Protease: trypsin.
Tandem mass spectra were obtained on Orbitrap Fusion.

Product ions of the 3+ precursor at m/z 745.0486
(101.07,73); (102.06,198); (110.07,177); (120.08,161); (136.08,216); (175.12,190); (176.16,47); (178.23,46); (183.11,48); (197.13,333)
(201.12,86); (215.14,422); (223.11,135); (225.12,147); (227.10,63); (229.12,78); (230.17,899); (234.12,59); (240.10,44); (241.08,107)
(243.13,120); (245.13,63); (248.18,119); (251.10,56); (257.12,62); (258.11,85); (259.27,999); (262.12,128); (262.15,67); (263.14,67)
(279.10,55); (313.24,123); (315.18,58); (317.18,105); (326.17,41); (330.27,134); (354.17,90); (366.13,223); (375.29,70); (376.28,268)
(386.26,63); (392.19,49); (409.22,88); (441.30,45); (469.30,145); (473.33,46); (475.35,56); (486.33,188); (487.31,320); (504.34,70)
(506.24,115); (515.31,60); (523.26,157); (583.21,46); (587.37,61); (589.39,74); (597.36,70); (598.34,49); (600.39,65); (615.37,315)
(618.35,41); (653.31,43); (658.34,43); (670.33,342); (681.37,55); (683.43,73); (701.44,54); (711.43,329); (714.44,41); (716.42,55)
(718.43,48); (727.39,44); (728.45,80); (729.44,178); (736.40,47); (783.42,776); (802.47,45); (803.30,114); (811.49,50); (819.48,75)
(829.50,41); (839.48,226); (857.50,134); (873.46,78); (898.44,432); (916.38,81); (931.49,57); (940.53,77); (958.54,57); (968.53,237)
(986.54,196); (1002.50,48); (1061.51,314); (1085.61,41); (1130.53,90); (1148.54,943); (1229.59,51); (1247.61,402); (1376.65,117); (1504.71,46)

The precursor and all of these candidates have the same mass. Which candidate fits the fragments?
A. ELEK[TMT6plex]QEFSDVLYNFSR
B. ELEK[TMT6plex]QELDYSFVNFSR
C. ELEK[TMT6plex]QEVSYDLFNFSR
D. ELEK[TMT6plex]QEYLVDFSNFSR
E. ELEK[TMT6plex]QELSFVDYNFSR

Candidate C.

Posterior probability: 0.99
Ions assigned: Q immonium at 101.07; a1 at 102.06; F immonium at 120.08; Y immonium at 136.08; y1 at 175.12; internal EV-CO at 201.12; a2 at 215.14; internal SY-CO at 223.11; b2-H2O at 225.12; internal EV at 229.12; cleaved tag at 230.17; internal FN-CO at 234.12; internal QE-H2O at 240.10; b2 at 243.13; y2-NH3 at 245.13; internal SY at 251.10; internal QE at 258.11; internal FN at 262.12; y2 at 262.15; internal YD at 279.10; b3-H2O at 354.17; internal SYD at 366.13; y3-NH3 at 392.19; y3 at 409.22; internal EK[TMT6plex]-H2O at 469.30; internal K[TMT6plex]Q at 486.33; internal EK[TMT6plex] at 487.31; y4-NH3 at 506.24; y4 at 523.26; internal EK[TMT6plex]Q-H2O at 597.36; internal LEK[TMT6plex] at 600.39; internal EK[TMT6plex]Q at 615.37; y5-NH3 at 653.31; y5 at 670.33; a4 at 701.44; b4-H2O at 711.43; internal K[TMT6plex]QEV at 714.44; internal LEK[TMT6plex]Q at 728.45; b4 at 729.44; y6 at 783.42; a5 at 829.50; b5-H2O at 839.48; b5 at 857.50; y7 at 898.44; y13^2 at 931.49; a6 at 958.54; b6-H2O at 968.53; b6 at 986.54; y8 at 1061.51; b7 at 1085.61; y9-H2O at 1130.53; y9 at 1148.54; y10-H2O at 1229.59; y10 at 1247.61; y11 at 1376.65; y12 at 1504.71